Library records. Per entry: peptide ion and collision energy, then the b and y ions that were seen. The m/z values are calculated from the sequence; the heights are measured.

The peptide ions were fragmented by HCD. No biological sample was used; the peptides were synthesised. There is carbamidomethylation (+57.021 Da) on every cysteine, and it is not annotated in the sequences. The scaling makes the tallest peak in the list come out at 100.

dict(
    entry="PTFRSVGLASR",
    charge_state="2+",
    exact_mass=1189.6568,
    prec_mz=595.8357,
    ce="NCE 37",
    peaks={175.119: (100, "y(1)"), 199.108: (23, "b(2)"), 262.151: (5, "y(2)"), 333.188: (7, "y(3)"), 423.251: (7, "y(8)++"), 429.745: (4, "b(8)++"), 446.272: (8, "y(4)"), 465.264: (6, "b(9)++"), 496.785: (10, "y(9)++"), 502.277: (7, "b(4)"), 503.294: (27, "y(5)"), 547.309: (10, "y(10)++"), 589.309: (7, "b(5)"), 602.362: (15, "y(6)"), 688.378: (4, "b(6)"), 689.394: (62, "y(7)"), 745.399: (21, "b(7)"), 858.483: (22, "b(8)"), 929.520: (19, "b(9)"), 1016.552: (14, "b(10)")}
)

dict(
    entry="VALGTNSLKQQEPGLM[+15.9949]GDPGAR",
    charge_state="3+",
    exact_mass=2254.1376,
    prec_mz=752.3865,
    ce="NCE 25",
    peaks={171.113: (20, "b(2)"), 175.119: (2, "y(1)"), 200.619: (1, "y(4)++"), 284.197: (6, "b(3)"), 303.178: (1, "y(3)"), 341.218: (3, "b(4)"), 360.161: (2, "y(7)++"), 400.230: (62, "y(4)"), 416.703: (2, "y(8)++"), 442.266: (2, "b(5)"), 493.740: (100, "y(10)++"), 506.793: (1, "b(10)++"), 556.309: (2, "b(6)"), 558.261: (3, "y(11)++"), 570.822: (4, "b(11)++"), 572.279: (11, "y(6)"), 635.344: (10, "b(12)++"), 643.341: (2, "b(7)"), 683.870: (2, "b(13)++"), 686.320: (1, "y(13)++"), 712.381: (2, "b(14)++"), 719.314: (13, "y(7)"), 750.367: (5, "y(14)++"), 756.425: (2, "b(8)"), 768.923: (2, "b(15)++"), 806.909: (3, "y(15)++"), 832.398: (2, "y(8)"), 850.425: (5, "y(16)++"), 884.520: (1, "b(9)"), 889.420: (4, "y(9)"), 907.447: (6, "y(17)++"), 928.465: (2, "b(18)++"), 957.971: (4, "y(18)++"), 986.472: (51, "y(10)"), 986.481: (51, "y(19)++"), 1012.579: (2, "b(10)"), 1043.023: (7, "y(20)++"), 1078.542: (1, "y(21)++"), 1115.515: (2, "y(11)"), 1140.637: (2, "b(11)"), 1269.680: (16, "b(12)"), 1371.632: (1, "y(13)"), 1536.838: (1, "b(15)")}
)

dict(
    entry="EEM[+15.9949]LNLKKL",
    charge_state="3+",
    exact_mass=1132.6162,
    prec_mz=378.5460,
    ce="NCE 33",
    peaks={132.102: (44, "y(1)"), 251.192: (18, "y(4)++"), 260.197: (100, "y(2)"), 308.213: (24, "y(5)++"), 364.755: (36, "y(6)++"), 388.292: (83, "y(3)"), 406.128: (3, "b(3)"), 438.273: (17, "y(7)++"), 501.376: (46, "y(4)"), 615.419: (63, "y(5)"), 728.503: (14, "y(6)")}
)

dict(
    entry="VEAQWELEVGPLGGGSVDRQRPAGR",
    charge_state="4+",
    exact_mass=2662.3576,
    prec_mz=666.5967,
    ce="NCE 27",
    peaks={175.119: (1, "y(1)"), 229.118: (57, "b(2)"), 280.835: (3, "y(7)+++"), 300.155: (15, "b(3)"), 400.218: (3, "y(11)+++"), 420.749: (5, "y(7)++"), 428.214: (13, "b(4)"), 438.232: (1, "y(13)+++"), 508.278: (9, "y(15)+++"), 527.285: (26, "y(16)+++"), 560.308: (21, "y(17)+++"), 603.322: (27, "y(18)+++"), 614.293: (7, "b(5)"), 628.334: (2, "y(12)++"), 641.017: (47, "y(19)+++"), 656.845: (4, "y(13)++"), 684.031: (63, "y(20)+++"), 713.387: (2, "y(14)++"), 743.336: (3, "b(6)"), 746.058: (100, "y(21)+++"), 761.914: (6, "y(15)++"), 788.744: (22, "y(22)+++"), 790.424: (13, "y(16)++"), 812.423: (79, "y(23)+++"), 839.958: (5, "y(17)++"), 855.437: (15, "y(24)+++"), 856.420: (7, "b(7)"), 904.480: (4, "y(18)++"), 961.022: (3, "y(19)++"), 985.463: (2, "b(8)"), 1025.543: (2, "y(20)++"), 1084.531: (1, "b(9)"), 1118.583: (1, "y(21)++"), 1141.552: (1, "b(10)")}
)

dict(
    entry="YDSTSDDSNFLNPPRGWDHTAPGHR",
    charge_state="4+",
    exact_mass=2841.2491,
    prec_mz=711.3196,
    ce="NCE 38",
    peaks={175.119: (45, "y(1)"), 233.630: (5, "y(4)++"), 279.098: (54, "b(2)"), 366.130: (6, "b(3)"), 466.252: (37, "y(4)"), 537.289: (20, "y(5)"), 638.337: (15, "y(6)"), 693.842: (12, "y(12)++"), 725.347: (7, "y(19)+++"), 742.369: (100, "y(13)++"), 775.396: (49, "y(7)"), 799.390: (58, "y(14)++"), 855.932: (34, "y(15)++"), 929.466: (26, "y(16)++"), 986.488: (10, "y(17)++"), 1030.004: (11, "y(18)++"), 1133.524: (7, "y(10)"), 1145.031: (6, "y(20)++"), 1188.547: (8, "y(21)++")}
)